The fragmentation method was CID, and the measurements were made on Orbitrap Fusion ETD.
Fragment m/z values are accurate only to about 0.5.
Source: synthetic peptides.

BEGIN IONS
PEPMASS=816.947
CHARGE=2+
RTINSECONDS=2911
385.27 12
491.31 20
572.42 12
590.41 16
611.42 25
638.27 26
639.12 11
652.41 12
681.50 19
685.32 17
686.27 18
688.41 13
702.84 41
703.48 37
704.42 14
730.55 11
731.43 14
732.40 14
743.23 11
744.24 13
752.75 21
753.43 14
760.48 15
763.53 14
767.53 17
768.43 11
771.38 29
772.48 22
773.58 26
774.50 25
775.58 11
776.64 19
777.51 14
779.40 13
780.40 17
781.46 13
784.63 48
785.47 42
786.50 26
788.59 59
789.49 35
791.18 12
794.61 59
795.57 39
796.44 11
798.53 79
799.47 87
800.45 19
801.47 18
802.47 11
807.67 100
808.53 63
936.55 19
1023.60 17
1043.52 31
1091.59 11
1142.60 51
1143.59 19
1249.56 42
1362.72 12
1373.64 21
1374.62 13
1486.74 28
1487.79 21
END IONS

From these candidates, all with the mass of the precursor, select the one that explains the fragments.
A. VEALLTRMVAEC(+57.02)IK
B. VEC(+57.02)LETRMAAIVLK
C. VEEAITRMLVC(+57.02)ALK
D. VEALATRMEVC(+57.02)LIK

Answer: C (VEEAITRMLVC(+57.02)ALK).

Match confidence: 99%
Peak labels: 807.67 [p-H2O^2+] | 799.47 [b7] | 1142.60 [b10] | 702.84 [y12^2+] | 703.48 [y6] | 1043.52 [b9] | 771.38 [a7] | 1486.74 [b13] | 638.27 [y11^2+] | 1373.64 [b12] | 1487.79 [b13 iso1] | 491.31 [y4] | 800.45 [b7 iso1] | 1143.59 [b10 iso1] | 767.53 [y13^2+] | 685.32 [y6-H2O] | 590.41 [y5] | 704.42 [y6 iso1] | 1374.62 [b12 iso1] | 1091.59 [y9]